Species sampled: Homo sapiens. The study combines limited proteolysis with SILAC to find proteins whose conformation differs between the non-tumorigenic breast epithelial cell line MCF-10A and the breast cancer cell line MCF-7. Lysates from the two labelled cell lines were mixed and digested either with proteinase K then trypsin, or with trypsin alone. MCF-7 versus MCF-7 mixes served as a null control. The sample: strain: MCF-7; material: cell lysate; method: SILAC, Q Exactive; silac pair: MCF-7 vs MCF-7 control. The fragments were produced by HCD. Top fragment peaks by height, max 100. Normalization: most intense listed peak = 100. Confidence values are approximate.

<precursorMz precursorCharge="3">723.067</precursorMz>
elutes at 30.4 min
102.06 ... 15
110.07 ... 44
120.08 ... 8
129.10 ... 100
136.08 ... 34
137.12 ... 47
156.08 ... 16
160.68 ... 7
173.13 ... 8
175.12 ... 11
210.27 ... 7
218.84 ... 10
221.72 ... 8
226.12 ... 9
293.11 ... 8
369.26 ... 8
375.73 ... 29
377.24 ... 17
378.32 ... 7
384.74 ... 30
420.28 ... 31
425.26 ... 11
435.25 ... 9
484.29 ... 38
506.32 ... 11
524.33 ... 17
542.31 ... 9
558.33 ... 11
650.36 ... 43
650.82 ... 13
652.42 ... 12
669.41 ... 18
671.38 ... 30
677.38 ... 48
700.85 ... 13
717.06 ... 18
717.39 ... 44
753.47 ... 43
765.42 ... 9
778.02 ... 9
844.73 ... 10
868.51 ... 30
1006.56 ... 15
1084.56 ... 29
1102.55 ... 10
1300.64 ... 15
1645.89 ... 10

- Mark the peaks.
  156.08 is y1 +H, 425.26 is y3 +LR, 524.33 is y4 +V, 652.42 is y5 +K, 753.47 is y6 +T, 377.24 is y6^2, 868.51 is y7 +D, 1084.56 is y9 +TN[Deamidated], 1300.64 is y11 +SE, 650.82 is y11^2, 369.26 is b3 +RIV, 484.29 is b4 +D, 669.41 is b6 +GK, 384.74 is b7^2 +V, 542.31 is b10^2 +VSE, 650.36 is b12^2 +TN[Deamidated], 1006.56 is b18^2, 375.73 is b7-H2O^2, 717.06 is precursor-H2O^3, 717.39 is precursor-NH3^3, 102.06 is E immonium, 110.07 is H immonium

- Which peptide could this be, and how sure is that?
  RIVDGKVVSETN[Deamidated]DTKVLRH
Match confidence: high